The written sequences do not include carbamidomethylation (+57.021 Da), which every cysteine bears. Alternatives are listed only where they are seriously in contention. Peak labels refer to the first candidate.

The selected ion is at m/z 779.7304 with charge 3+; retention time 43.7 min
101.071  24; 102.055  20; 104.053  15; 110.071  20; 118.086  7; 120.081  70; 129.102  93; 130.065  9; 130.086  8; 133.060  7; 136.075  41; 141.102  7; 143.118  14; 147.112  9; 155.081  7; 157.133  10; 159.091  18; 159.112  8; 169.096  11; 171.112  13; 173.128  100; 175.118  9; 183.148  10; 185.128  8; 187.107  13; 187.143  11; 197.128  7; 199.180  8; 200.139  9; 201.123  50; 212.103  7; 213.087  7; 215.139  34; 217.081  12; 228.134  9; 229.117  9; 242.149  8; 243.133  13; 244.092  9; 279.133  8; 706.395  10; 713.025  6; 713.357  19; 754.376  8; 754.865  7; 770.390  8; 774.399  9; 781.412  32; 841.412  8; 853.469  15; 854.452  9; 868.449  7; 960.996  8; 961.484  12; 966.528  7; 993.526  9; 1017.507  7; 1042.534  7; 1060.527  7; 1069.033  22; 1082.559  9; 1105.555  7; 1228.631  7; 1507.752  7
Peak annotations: y1 147.11, y5 706.40, y6 853.47, y9 1228.63, y13²⁺ 868.45, y15²⁺ 961.00, y17²⁺ 1069.03, y17³⁺ 713.03, b2 201.12, y1-H2O 129.10, y1-NH3 130.09, y17-NH3²⁺ 1060.53, a2 173.13, imm. Q 101.07, imm. E 102.06, imm. M 104.05, imm. F 120.08
First choice: SLSEANTKFMFDLFQQFRK
Probability correct: 0.90
Could also be: nothing close
Calculated monoisotopic mass: 2336.1623 Da
Precursor mass error: +3.0 ppm
Matched intensity: 47%
Measured neutral mass: 2336.169 Da
Order not shown by the fragments: S1-L2, S3-E4, A5-N6, T7-M10, F11-L13, Q15-R18

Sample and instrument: Species of origin: Homo sapiens. The spectra were recorded with HCD fragmentation.